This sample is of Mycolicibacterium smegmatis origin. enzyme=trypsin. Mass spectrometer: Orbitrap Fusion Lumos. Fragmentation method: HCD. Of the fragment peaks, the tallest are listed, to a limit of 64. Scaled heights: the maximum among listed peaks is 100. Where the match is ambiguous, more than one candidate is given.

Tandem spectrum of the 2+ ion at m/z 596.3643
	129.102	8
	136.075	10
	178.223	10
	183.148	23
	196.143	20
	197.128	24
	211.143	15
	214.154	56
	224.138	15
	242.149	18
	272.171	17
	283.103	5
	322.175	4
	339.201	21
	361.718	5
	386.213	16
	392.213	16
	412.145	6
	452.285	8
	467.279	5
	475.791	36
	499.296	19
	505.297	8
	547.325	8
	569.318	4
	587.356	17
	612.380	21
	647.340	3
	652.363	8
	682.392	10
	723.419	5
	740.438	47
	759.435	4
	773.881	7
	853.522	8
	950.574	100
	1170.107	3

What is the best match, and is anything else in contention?
1) QLPIQLINPR - 99%

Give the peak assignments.
y2 = 272.17, y3 = 386.21, y4 = 499.30, y5 = 612.38, y6 = 740.44, y7 = 853.52, y8 = 950.57, y8++ = 475.79, b2 = 242.15, b3 = 339.20, b4 = 452.29, y8-NH3++ = 467.28, b2-H2O = 224.14, b3-NH3 = 322.18, a2 = 214.15, prec-H2O++ = 587.36, internal-LP-CO = 183.15, internal-LP = 211.14

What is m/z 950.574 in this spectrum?
That peak, m/z 950.574, is y8: the last 8 residues (PIQLINPR), charge 1+.